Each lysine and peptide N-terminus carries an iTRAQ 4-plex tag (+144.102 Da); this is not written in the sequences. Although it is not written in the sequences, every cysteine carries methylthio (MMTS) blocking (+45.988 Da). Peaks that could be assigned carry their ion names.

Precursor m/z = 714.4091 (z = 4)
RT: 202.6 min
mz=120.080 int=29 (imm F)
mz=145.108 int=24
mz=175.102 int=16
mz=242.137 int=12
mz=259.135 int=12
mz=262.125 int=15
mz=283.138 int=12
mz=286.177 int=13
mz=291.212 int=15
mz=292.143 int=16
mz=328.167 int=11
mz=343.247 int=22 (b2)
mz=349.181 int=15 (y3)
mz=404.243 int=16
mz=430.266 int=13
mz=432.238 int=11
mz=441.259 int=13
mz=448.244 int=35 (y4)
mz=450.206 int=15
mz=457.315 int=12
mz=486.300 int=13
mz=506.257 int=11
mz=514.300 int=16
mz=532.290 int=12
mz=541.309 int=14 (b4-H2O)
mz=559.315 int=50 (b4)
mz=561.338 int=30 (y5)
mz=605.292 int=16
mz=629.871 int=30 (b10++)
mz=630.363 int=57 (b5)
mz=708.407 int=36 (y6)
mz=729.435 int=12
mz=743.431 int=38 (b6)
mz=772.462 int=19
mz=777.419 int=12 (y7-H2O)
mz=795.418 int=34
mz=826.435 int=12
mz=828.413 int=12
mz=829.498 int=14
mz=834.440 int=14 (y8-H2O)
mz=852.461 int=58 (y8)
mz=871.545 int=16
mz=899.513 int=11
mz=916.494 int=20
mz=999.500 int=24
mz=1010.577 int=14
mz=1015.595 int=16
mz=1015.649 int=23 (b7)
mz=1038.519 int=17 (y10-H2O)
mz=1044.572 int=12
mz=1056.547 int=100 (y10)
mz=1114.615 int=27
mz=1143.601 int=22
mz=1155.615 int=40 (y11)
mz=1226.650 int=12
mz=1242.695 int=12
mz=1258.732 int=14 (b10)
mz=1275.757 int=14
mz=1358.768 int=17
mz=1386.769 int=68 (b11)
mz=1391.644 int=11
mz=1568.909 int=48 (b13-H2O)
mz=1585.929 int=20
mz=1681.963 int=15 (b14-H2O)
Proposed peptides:
1) VVTDALKAGDQVTLVGFGSFLVSSR (confidence 0.99)
Mods: only the fixed ones
Precursor error: +8.0 ppm
Share of listed intensity explained: 54%
Bond coverage: 14 of 24
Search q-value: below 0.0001
Protein: HU family DNA-binding protein (DN052_02410, A0A2W1K655)
Protein positions: 31-55
Organism: Acidithiobacillus ferrooxidans
Measured neutral mass: 2853.607 Da

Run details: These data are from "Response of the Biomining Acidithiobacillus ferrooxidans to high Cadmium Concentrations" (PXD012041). Taxon: Acidithiobacillus ferrooxidans ATCC 53993. Sample details: strain: ATCC 53993; material: cells; itraq mix: control (114), adapted to 100 mM CdSO4 (115), 60 min shock in 75 mM CdSO4 (116). The protease here was trypsin. The mass spectrometer used for acquisition was TripleTOF 5600.